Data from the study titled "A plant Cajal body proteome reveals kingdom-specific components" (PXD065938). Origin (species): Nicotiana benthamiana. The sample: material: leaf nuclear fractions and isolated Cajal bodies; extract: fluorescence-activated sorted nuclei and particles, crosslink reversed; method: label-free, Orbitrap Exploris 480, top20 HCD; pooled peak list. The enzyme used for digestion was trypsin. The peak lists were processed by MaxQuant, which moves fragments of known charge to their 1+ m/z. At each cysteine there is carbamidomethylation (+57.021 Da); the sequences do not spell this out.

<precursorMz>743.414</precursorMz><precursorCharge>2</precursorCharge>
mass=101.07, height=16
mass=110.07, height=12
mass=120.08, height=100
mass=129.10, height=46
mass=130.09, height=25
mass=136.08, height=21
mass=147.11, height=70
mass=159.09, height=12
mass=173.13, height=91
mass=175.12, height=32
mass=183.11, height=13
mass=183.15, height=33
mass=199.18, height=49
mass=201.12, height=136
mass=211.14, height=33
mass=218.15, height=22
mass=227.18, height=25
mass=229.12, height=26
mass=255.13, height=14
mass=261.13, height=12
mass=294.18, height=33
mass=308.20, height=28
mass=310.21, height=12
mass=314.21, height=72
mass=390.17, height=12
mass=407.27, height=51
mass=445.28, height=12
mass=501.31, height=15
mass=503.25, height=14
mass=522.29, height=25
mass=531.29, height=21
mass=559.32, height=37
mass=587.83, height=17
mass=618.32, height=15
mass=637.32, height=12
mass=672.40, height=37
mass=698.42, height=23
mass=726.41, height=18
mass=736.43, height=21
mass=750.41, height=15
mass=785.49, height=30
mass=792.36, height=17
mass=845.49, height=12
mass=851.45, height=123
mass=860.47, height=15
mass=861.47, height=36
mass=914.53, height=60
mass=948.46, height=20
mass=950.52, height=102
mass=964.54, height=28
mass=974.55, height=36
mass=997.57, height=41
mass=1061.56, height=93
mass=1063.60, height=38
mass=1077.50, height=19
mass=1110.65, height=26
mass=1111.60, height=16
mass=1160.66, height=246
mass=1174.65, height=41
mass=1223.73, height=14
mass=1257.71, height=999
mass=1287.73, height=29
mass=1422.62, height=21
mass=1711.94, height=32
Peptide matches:
1) LDPPIVTLDDLFK - secure
PTMs: none | Calculated mass: 1484.8126 Da | Explained intensity: 67% | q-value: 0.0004 | Precursor neutral mass: 1484.813 Da | Residues whose order the peaks leave open: L1-D2
Peak assignments:
147.11,y1 +K
294.18,y2 +F
407.27,y3 +L
522.29,y4 +D
637.32,y5 +D
750.41,y6 +L
851.45,y7 +T
950.52,y8 +V
1063.60,y9 +I
1160.66,y10 +P
1257.71,y11 +P
229.12,b2 +LD
736.43,b7
964.54,b9 +LD
129.10,y1-H2O
130.09,y1-NH3
201.12,a2
183.15,int PI-CO
211.14,int PI
308.20,int PPI
310.21,int PIV
314.21,int IVT
120.08,F immonium